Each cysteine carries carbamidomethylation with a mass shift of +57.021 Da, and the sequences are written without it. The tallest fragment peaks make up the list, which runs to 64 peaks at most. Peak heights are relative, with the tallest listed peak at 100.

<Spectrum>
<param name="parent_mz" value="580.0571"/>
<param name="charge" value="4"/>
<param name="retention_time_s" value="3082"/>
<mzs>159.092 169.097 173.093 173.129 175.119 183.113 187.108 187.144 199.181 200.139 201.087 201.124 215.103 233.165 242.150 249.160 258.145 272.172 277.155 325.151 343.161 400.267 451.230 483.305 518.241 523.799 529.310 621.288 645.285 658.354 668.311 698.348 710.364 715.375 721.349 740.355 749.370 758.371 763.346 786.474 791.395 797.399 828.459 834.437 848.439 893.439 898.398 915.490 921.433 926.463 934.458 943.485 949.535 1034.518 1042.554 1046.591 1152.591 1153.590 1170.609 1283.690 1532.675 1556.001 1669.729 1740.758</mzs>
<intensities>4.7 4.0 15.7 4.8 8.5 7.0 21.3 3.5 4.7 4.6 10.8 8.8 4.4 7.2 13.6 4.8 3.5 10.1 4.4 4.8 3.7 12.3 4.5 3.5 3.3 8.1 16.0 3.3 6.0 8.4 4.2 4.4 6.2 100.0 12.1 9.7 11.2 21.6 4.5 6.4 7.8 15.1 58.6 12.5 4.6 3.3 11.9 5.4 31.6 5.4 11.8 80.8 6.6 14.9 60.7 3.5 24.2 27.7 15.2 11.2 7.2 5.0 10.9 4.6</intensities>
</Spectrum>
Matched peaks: [(173.09, "a2"), (175.12, "y1"), (187.11, "int(VD-28)"), (201.09, "b2"), (215.10, "int(VD)"), (242.15, "int(LQ)"), (249.16, "int(LY-28)"), (258.15, "int(EK)"), (272.17, "y2"), (277.16, "int(LY)"), (343.16, "int(QVD)"), (400.27, "y3"), (529.31, "y4"), (645.29, "b6"), (658.35, "y5"), (698.35, "y6-17"), (715.38, "y6"), (740.36, "b7-18"), (758.37, "b7"), (828.46, "y7"), (893.44, "a8"), (921.43, "b8"), (926.46, "y8-17"), (943.49, "y8"), (1034.52, "b9"), (1042.55, "y9"), (1153.59, "y10-17"), (1170.61, "y10"), (1283.69, "y11")]
Best hit: AENSDKLYILQVDIGEEKPR
Certainty: 0.99
Modifications: none
Theoretical neutral mass: 2316.1961 Da
Error: +1.4 ppm
Explained intensity: 70%
Precursor neutral mass: 2316.199 Da
Residues whose order the peaks leave open: A1-E2, N3-K6

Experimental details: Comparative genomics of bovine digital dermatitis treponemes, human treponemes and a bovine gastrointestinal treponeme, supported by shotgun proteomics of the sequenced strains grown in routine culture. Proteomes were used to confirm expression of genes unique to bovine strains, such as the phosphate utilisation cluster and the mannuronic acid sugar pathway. Conditions of this sample: organism: Treponema phagedenis; material: cell pellet. The digestion used trypsin. The spectra were recorded on Q Exactive.